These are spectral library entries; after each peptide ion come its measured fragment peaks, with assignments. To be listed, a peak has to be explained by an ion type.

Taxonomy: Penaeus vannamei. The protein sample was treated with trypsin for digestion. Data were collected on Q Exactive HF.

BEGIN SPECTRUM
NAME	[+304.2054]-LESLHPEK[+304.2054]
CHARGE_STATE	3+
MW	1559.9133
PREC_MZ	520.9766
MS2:
110.072=1000 imm H
339.209=124 y3 2+
451.314=624 y1
634.370=214 b3
677.413=209 y3
747.453=144 b4
END SPECTRUM
Certainty: strong